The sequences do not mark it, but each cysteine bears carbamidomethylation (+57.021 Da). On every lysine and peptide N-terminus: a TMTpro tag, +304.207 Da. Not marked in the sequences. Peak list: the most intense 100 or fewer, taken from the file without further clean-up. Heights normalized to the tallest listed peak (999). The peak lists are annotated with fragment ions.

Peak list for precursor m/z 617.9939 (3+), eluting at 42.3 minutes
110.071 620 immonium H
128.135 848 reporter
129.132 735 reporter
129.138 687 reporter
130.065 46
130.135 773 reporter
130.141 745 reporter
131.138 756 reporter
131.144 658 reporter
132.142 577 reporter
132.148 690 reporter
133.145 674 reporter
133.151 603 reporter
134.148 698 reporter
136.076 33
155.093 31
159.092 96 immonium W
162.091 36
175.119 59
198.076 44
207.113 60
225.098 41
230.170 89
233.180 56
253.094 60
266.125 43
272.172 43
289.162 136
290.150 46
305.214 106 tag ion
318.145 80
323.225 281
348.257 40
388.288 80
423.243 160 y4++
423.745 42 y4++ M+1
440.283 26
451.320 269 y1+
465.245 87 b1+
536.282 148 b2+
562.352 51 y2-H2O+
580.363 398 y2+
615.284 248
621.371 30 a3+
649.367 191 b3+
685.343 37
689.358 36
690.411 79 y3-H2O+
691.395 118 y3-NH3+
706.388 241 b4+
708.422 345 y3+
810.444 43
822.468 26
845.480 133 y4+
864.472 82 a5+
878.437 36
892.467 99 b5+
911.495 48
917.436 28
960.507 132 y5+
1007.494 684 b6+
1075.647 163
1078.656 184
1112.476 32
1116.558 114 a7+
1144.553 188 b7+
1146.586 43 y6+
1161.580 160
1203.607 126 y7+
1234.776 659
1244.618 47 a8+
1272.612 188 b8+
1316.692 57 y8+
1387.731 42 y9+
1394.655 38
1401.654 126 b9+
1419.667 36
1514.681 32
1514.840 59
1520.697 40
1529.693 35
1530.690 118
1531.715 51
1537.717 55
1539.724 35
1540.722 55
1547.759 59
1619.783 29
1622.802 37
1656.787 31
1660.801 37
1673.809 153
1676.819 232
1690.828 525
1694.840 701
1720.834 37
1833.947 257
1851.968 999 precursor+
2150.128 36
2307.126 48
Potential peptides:
1) CALGWDHQEK	99%
Modifications: only the fixed ones
Elemental formula: C69[13C]14H128N18[15N]4O23S
Calculated mass: 1850.9594 Da
Error: +0.2 ppm
Neutral mass: 1850.960 Da
Order taken from the database: none

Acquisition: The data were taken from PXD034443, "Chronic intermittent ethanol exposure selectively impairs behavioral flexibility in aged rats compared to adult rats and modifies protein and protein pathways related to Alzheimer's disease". Material from Rattus norvegicus was analysed. Sample conditions: material: hippocampus; time: aged (70 weeks old at start); tmt mix: ethanol gavage and water gavage rats; fraction: 3. Peptides were generated by digestion with trypsin. Recorded on Q Exactive HF.